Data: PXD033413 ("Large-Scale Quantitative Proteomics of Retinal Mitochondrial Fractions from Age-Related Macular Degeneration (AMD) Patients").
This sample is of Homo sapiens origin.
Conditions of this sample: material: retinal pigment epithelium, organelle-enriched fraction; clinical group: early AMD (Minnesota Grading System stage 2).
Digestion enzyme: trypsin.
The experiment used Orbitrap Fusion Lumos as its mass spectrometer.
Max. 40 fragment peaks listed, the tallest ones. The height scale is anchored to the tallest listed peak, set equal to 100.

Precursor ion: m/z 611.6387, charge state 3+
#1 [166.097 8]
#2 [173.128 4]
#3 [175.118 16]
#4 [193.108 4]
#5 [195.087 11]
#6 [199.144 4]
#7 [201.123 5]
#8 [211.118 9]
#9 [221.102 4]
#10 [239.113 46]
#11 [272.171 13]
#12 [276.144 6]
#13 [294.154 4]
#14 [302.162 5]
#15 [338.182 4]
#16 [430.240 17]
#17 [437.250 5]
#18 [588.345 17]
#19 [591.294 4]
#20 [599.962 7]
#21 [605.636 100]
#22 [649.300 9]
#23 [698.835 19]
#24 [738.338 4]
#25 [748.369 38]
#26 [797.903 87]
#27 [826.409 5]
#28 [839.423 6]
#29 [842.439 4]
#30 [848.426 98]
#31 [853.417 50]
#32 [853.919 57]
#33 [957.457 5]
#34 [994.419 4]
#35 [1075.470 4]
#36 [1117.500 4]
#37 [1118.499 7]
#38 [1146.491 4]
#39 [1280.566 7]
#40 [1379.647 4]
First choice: HTVVVYC(cam)DRDTQLAR (99%)
Precursor mass error: -3.1 ppm
Share of listed intensity explained: 72%
Backbone bonds with an ion: 8 of 14
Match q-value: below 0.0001
Measured neutral mass: 1831.894 Da
Order not fixed by the main ion series: Y6-D8, R9-D10, T11-A14
Assignments:
173.128	internal TV-CO
175.118	y1
199.144	internal VV
201.123	internal TV
211.118	a2
221.102	b2-H2O
239.113	b2
338.182	b3
430.240	y7^2
437.250	b4
588.345	y5
605.636	prec-H2O^3
649.300	y10^2
698.835	y11^2
748.369	y12^2
797.903	y13^2
839.423	y14-H2O^2
842.439	y7-NH3
848.426	y14^2
1117.500	y9-NH3
1280.566	y10-NH3
1379.647	y11-NH3